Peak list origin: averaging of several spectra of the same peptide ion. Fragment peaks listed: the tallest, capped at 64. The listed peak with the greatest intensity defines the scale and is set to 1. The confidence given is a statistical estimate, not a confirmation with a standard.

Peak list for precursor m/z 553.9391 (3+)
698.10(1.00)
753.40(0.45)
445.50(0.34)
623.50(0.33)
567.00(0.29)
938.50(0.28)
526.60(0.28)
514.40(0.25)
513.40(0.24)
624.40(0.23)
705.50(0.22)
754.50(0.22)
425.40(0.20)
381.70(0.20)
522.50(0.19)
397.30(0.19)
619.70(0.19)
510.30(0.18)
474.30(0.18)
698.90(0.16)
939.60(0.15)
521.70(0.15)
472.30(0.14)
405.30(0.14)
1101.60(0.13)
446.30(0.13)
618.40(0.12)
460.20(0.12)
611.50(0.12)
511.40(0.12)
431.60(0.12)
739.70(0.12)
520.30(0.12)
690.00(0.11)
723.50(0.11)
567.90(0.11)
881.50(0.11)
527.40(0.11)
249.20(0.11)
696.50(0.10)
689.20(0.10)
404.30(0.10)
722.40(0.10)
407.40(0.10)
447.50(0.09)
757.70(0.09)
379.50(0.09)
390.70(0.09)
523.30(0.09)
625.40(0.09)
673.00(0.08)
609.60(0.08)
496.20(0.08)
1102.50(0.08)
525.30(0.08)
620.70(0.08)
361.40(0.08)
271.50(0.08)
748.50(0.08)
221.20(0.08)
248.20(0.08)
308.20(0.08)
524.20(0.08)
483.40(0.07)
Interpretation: QHGVHYGQGWLYSK, 99%
Modifications: none; Molecular formula: C77H106N22O20; Bond coverage: 8 of 13; Taxon: Escherichia coli; Order not shown by the fragments: Q1-H2, G3-H5, Y12-K14
Assignments:
698.10(1.00) y(12)++
753.40(0.45) y(6)
445.50(0.34) b(8)-H2O++
623.50(0.33) b(11)-H2O++
567.00(0.29) ?
938.50(0.28) y(8)
526.60(0.28) ?
514.40(0.25) ?
513.40(0.24) ?
624.40(0.23) ?
705.50(0.22) ?
754.50(0.22) y(6) 13C
425.40(0.20) ?
381.70(0.20) ?
522.50(0.19) ?
397.30(0.19) y(3)
619.70(0.19) ?
510.30(0.18) y(4)
474.30(0.18) ?
698.90(0.16) ?
939.60(0.15) y(8) 13C
521.70(0.15) ?
472.30(0.14) ?
405.30(0.14) ?
1101.60(0.13) y(9)
446.30(0.13) ?
618.40(0.12) ?
460.20(0.12) ?
611.50(0.12) ?
511.40(0.12) ?
431.60(0.12) ?
739.70(0.12) ?
520.30(0.12) ?
690.00(0.11) ?
723.50(0.11) ?
567.90(0.11) ?
881.50(0.11) y(7)
527.40(0.11) ?
249.20(0.11) ?
696.50(0.10) y(5)
689.20(0.10) ?
404.30(0.10) ?
722.40(0.10) b(6)
407.40(0.10) ?
447.50(0.09) ?
757.70(0.09) ?
379.50(0.09) ?
390.70(0.09) ?
523.30(0.09) ?
625.40(0.09) ?
673.00(0.08) ?
609.60(0.08) ?
496.20(0.08) ?
1102.50(0.08) y(9) 13C
525.30(0.08) ?
620.70(0.08) ?
361.40(0.08) ?
271.50(0.08) ?
748.50(0.08) b(13)-H2O++
221.20(0.08) ?
248.20(0.08) b(2)-H2O
308.20(0.08) ?
524.20(0.08) ?
483.40(0.07) ?

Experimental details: This one is from Escherichia coli. The spectra were recorded with CID fragmentation. Fragment masses are of low resolution, good to about 0.5 m/z.